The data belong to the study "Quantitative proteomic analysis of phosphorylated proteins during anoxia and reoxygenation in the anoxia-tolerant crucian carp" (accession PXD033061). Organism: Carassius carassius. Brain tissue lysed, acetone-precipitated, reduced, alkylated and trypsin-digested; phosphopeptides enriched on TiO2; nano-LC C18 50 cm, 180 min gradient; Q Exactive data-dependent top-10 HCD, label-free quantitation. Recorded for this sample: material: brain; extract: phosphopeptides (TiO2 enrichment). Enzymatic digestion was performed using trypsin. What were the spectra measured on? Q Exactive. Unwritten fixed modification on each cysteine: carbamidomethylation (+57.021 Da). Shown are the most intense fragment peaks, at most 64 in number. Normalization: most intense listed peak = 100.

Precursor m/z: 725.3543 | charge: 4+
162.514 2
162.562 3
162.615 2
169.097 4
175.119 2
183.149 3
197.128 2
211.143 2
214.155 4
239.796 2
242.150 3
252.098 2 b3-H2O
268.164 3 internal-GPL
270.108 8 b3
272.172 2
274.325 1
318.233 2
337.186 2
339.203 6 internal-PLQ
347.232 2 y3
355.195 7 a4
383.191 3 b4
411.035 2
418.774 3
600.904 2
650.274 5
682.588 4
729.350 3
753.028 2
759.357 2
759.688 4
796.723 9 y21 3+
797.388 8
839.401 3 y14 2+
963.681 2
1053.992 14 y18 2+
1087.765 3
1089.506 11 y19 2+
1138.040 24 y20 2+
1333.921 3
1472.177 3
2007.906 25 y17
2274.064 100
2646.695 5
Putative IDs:
#1 DGPLQIPAVSQDNRDTDLDEEKDSLK [probable, 90%]
PTMs: none
Molecular formula: C120H196N34O49
Theoretical neutral mass: 2897.3890 Da
Share of listed intensity explained: 39%
Bond coverage: 9 of 25
Precursor neutral mass: 2897.388 Da